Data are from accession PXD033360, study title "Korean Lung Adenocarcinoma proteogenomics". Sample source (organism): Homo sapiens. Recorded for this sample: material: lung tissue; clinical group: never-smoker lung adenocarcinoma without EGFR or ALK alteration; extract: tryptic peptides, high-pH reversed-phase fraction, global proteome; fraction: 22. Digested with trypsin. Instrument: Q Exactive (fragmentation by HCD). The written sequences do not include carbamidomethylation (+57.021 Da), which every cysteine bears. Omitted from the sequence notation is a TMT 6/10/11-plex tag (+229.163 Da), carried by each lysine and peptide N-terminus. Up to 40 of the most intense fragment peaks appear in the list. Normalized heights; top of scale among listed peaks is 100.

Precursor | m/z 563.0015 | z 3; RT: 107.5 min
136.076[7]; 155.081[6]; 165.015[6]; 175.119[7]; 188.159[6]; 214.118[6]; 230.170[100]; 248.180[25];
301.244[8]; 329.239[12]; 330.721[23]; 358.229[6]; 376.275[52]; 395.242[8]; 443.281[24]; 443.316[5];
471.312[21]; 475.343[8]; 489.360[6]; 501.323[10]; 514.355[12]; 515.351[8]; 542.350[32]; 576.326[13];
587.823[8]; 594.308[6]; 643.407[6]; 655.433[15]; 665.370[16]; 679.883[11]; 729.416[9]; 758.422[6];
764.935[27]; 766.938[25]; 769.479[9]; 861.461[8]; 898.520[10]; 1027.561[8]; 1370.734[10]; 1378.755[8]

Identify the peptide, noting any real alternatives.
{"VNVLNEEQRK": "confident, 99%"}

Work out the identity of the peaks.
int(NV) 214.12
cleaved tag 230.17
a(1) 301.24
b(1) 329.24
y(3)^2 330.72
y(1) 376.28
y(4)^2 395.24
b(2) 443.28
a(3) 514.36
y(2)-NH3 515.35
b(3) 542.35
y(3)-NH3 643.41
b(4) 655.43
y(9)^2 679.88
b(5) 769.48
b(6) 898.52
b(7) 1027.56

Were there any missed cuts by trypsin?
1 found, after R9.